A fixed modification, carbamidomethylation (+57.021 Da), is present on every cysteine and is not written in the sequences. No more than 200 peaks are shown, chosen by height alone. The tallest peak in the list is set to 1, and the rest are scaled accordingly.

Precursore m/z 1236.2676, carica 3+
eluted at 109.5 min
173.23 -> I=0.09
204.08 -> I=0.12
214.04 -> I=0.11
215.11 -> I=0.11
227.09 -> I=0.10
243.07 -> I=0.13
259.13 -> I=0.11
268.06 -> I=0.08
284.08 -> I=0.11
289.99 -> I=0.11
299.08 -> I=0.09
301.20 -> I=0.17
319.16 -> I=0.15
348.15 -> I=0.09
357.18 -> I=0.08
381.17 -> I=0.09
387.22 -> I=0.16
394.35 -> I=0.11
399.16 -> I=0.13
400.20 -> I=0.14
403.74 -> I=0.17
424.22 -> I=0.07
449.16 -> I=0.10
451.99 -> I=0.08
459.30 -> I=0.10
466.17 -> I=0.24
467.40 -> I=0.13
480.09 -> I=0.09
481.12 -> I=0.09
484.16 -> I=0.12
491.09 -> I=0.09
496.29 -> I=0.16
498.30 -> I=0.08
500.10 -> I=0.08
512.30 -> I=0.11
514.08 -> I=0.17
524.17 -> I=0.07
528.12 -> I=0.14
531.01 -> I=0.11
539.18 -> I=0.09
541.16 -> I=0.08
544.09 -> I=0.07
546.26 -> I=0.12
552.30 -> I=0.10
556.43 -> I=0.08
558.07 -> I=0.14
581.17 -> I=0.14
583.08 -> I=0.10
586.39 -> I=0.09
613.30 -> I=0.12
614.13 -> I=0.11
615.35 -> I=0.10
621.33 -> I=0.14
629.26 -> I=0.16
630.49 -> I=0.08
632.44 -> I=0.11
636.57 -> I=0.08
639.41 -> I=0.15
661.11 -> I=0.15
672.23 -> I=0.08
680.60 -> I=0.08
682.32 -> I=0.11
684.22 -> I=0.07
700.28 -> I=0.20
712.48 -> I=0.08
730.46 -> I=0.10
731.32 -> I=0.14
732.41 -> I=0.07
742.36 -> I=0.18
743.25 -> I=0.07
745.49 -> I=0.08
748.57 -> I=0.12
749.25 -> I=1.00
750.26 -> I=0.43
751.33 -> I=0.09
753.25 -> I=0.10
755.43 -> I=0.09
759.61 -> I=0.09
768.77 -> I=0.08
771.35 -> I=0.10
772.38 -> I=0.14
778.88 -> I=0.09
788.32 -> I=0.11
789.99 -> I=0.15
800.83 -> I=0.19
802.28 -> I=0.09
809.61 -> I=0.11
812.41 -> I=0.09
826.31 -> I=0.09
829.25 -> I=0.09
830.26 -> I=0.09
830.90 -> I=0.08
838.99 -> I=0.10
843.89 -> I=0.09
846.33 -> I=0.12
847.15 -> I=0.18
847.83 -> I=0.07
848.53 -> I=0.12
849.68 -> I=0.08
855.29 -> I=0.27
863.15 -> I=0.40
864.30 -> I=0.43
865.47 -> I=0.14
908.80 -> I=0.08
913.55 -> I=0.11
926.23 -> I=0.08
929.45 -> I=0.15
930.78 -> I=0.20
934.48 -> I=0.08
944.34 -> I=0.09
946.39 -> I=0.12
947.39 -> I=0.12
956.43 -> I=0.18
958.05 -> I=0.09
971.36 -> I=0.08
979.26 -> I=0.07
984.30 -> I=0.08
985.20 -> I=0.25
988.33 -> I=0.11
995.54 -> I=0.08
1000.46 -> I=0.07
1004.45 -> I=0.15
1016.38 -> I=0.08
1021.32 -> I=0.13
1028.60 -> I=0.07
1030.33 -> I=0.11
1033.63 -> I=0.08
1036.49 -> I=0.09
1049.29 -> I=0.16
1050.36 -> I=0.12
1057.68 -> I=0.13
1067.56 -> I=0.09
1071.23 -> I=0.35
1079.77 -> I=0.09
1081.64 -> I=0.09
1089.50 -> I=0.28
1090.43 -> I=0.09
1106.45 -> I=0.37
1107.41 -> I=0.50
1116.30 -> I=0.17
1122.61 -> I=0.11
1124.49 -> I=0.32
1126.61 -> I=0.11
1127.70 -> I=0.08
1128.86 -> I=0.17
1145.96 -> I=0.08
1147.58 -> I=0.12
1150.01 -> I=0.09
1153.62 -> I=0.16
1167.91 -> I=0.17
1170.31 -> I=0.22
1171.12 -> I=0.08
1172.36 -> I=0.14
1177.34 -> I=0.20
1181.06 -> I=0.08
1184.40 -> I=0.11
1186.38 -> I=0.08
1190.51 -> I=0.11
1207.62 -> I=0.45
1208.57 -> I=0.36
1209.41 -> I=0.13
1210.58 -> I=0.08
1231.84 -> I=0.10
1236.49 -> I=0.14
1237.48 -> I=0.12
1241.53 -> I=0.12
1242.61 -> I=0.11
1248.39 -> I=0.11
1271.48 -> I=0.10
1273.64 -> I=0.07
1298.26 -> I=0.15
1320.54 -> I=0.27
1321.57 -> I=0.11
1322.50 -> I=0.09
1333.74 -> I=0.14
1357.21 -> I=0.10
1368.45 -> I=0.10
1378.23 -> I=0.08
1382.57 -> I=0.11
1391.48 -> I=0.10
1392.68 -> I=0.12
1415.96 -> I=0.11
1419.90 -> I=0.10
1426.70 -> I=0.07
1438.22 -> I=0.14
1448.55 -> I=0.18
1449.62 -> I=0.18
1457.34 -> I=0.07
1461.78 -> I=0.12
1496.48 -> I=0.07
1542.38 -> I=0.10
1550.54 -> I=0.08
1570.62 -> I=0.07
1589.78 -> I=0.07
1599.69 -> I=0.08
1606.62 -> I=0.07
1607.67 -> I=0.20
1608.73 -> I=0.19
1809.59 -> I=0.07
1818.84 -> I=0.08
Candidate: LLGDDVELTDVAASLSIECVGTGAITGWNPADFDGK - 99%
Formula: C161H252N40O58S; Share of listed intensity explained: 26%; Backbone bonds with an ion: 23 of 35; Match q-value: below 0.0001; Protein match: Copper amine oxidase domain protein (HMPREF0389_01225, D6GSY8); Location: 69-104; Protein's organism: Filifactor alocis
Peak identities: 204.08 y2, 319.16 y3, 466.17 y4, 581.17 y5, 749.25 y7, 863.15 y8, 1049.29 y9, 1106.45 y10, 1207.62 y11, 1320.54 y12, 1391.48 y13, 1448.55 y14, 1606.62 y16, 1426.70 y28++, 227.09 b2, 284.08 b3, 399.16 b4, 514.08 b5, 613.30 b6, 742.36 b7, 855.29 b8, 956.43 b9, 1241.53 b12, 1599.69 b16, 449.16 y4-NH3, 381.17 b4-H2O, 743.25 b7 M+1, 750.26 y7 M+1, 1050.36 y9 M+1, 1208.57 y11 M+1, 1242.61 b12 M+1, 1321.57 y12 M+1, 1449.62 y14 M+1

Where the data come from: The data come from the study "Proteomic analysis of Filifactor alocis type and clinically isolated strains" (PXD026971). organism=Filifactor alocis. Sample conditions: material: cells; medium: fastidious anaerobe agar; time: 3 days; extract: tryptic digest (PreOmics iST). Peptides were produced with trypsin as the protease. The mass spectrometer used was Orbitrap Fusion, with HCD as the fragmentation method. Expect fragment mass errors of up to 0.5 m/z.